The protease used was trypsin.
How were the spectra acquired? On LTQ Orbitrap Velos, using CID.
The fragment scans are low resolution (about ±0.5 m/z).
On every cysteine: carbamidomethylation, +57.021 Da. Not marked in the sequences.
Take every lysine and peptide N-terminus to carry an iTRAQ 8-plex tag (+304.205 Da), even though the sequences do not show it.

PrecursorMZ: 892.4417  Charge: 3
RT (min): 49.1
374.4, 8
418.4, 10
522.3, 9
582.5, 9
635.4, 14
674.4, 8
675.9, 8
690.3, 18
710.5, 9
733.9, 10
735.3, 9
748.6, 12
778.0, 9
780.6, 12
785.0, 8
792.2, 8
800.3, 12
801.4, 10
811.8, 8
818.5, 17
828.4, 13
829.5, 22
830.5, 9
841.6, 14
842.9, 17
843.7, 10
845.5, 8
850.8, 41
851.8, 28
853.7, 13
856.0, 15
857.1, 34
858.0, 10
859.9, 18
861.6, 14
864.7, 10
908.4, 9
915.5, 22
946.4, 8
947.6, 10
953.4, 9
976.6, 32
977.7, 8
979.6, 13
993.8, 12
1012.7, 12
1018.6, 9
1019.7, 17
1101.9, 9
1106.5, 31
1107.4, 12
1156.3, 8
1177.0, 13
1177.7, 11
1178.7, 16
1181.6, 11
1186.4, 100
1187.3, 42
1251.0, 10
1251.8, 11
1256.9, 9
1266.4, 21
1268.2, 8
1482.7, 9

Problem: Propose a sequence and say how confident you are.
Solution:
- CGLLLDRTNFYAEQGGQASDR 99%

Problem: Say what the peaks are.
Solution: 522.3 [b2], 635.4 [b3], 674.4 [b9++], 690.3 [y7], 748.6 [b4], 818.5 [y8], 829.5 [b11++], 841.6 [y15-H2O++], 850.8 [y15++], 856.0 [b12-H2O++], 861.6 [b5], 947.6 [y9], 976.6 [b6], 977.7 [b6 iso1], 993.8 [b14++], 1018.6 [y10], 1106.5 [y20++], 1181.6 [y11], 1251.0 [b20++]